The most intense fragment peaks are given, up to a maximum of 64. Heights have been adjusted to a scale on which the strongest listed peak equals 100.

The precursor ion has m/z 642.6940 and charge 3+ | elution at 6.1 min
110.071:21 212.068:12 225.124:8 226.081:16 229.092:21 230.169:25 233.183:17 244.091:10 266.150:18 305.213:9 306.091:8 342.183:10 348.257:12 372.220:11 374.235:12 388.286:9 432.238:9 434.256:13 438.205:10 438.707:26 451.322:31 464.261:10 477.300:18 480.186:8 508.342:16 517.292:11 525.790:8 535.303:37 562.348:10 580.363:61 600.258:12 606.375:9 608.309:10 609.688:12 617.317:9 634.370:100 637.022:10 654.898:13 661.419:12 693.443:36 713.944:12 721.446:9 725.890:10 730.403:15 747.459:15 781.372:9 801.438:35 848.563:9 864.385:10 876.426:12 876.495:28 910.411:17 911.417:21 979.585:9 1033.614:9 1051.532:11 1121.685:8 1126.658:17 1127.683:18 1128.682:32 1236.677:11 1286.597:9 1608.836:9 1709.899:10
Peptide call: [TMTpro]-ETVLENNELEK[TMTpro]
Certainty: 0.99
Bond coverage: 8 of 10 | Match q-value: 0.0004 | Protein's organism: Homo sapiens | Order taken from the database: N6-E8
Marked peaks:
110.071 21 none
212.068 12 none
225.124 8 none
226.081 16 none
229.092 21 none
230.169 25 none
233.183 17 none
244.091 10 none
266.150 18 none
305.213 9 intact tag
306.091 8 none
342.183 10 none
348.257 12 none
372.220 11 none
374.235 12 none
388.286 9 none
432.238 9 none
434.256 13 b1
438.205 10 none
438.707 26 none
451.322 31 y1
464.261 10 none
477.300 18 none
480.186 8 none
508.342 16 none
517.292 11 b2-18
525.790 8 y6^2
535.303 37 b2
562.348 10 y2-18
580.363 61 y2
600.258 12 none
606.375 9 a3
608.309 10 none
609.688 12 none
617.317 9 none
634.370 100 b3
637.022 10 parent-17^3
654.898 13 none
661.419 12 none
693.443 36 y3
713.944 12 none
721.446 9 none
725.890 10 none
730.403 15 none
747.459 15 b4
781.372 9 none
801.438 35 none
848.563 9 none
864.385 10 none
876.426 12 none
876.495 28 b5
910.411 17 none
911.417 21 none
979.585 9 none
1033.614 9 none
1051.532 11 none
1121.685 8 none
1126.658 17 none
1127.683 18 none
1128.682 32 none
1236.677 11 none
1286.597 9 none
1608.836 9 none
1709.899 10 none

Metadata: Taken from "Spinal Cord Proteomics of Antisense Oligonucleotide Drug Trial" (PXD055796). The biological material was derived from Homo sapiens. Sample details: run type: fraction series; material: spinal cord tissue; extract: high-pH reversed-phase peptide fraction; fraction: 49. For digestion, trypsin was used. MS2 spectra: HCD, acquired on Orbitrap Astral.